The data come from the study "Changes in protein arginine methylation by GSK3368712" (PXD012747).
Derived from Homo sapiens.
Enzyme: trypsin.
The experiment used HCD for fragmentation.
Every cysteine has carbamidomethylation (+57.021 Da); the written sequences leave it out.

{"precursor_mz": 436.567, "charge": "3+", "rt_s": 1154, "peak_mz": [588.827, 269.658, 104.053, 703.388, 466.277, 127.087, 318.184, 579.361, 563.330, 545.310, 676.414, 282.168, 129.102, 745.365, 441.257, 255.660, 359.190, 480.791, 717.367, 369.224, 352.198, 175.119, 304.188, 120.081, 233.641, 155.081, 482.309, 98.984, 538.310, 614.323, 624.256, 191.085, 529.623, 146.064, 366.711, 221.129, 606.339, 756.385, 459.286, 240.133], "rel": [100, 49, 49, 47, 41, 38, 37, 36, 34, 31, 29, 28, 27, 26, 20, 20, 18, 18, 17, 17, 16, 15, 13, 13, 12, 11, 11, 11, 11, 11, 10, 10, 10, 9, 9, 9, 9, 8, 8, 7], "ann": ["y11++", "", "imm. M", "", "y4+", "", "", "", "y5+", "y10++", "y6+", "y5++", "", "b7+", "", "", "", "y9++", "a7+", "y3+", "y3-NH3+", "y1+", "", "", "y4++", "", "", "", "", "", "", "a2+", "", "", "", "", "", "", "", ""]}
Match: MSEGR(+14.02)GLPPPPR
Reliability: 0.99
Competing matches: none close
Chemical formula: C56H94N18O16S; Matched intensity: 49%; Taxon: Homo sapiens; Order not fixed by the main ion series: G4-G6